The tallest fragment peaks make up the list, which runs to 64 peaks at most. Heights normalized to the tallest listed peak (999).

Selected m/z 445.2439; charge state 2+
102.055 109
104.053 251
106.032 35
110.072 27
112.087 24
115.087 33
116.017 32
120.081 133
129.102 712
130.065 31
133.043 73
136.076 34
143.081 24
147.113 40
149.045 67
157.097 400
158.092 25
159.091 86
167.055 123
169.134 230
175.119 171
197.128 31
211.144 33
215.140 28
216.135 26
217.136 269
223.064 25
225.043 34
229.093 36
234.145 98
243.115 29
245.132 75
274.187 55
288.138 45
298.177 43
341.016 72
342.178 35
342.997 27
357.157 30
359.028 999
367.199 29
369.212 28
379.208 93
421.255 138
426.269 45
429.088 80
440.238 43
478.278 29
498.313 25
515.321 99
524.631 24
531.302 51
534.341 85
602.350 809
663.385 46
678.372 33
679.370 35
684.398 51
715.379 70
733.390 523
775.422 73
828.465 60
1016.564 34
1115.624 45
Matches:
1. (carb)-LMSAPLSK	fairly high, 90%
Molecular formula: C38H68N10O12S | Monoisotopic mass: 888.4739 Da | Matched intensity: 46% | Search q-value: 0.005 | Stretches of unproven order: A4-L6
Explained peaks: 147.11 is y1, 234.15 is y2, 515.32 is y5, 602.35 is y6, 733.39 is y7, 367.20 is y7++, 157.10 is b1, 288.14 is b2, 216.14 is y2-H2O, 426.27 is y4-H2O, 715.38 is y7-H2O, 357.16 is b3-H2O, 129.10 is a1, 211.14 is PL internal, 298.18 is PLS internal, 369.21 is SAPL internal, 104.05 is Imm-M

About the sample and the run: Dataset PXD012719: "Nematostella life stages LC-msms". Sample organism: Nematostella vectensis. The peptides result from digestion with trypsin. Spectra from Q Exactive. Note that fragments of known charge are reported as if singly charged.